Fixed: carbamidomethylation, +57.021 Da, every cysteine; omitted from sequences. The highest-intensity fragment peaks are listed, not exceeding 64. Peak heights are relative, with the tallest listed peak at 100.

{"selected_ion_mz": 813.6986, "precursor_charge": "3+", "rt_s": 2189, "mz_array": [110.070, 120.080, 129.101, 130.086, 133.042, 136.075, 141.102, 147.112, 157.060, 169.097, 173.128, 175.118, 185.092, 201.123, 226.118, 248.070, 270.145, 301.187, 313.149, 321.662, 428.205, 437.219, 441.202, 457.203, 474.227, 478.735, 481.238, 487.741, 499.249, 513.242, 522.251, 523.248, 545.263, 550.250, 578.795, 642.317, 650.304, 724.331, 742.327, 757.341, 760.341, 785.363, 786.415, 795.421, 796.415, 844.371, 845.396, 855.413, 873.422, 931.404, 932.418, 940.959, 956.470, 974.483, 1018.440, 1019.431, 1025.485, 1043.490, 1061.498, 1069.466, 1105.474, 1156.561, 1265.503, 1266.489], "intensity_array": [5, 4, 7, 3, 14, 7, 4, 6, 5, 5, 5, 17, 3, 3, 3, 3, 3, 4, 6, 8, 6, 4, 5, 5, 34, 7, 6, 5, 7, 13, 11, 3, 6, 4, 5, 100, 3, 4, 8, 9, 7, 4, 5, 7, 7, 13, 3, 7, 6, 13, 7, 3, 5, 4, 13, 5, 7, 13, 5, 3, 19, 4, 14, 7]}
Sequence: SPGASVSSSLTSLCSSSSDPAPSDR - 0.99
Calculated mass: 2438.0867 Da | Mass error: -5.2 ppm | Bond coverage: 17 of 24 | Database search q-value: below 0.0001 | Protein: NHS-like protein 3 (NHSL3, Q9P206) | Residues the ladder does not order: S1-P2, G3-A4, S5-V6, P22-D24
Ions assigned: immonium C(cam) 133.042; internal-PA-CO 141.102; internal-PA 169.097; internal-SL-CO 173.128; y1 175.118; b2 185.092; internal-SL 201.123; internal-PGA 226.118; internal-CS 248.070; b4 313.149; y6++ 321.662; y4-NH3 457.203; y4 474.227; b6-H2O 481.238; b6 499.249; y5 545.263; y6 642.317; b9-H2O 742.327; y7 757.341; b9 760.341; y8 844.371; b10-H2O 855.413; b10 873.422; y9 931.404; b11-H2O 956.470; b11 974.483; y10 1018.440; b12-H2O 1043.490; b12 1061.498; y11 1105.474; b13-H2O 1156.561; y12 1265.503

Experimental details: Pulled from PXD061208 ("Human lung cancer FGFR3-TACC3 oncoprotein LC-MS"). Biological source: Homo sapiens. The sample: strain: A549; material: cell lysate immunoprecipitate; extract: anti-FLAG immunoprecipitation. Proteins were proteolysed with trypsin. Note that the data were acquired on Orbitrap Exploris 480 with HCD fragmentation.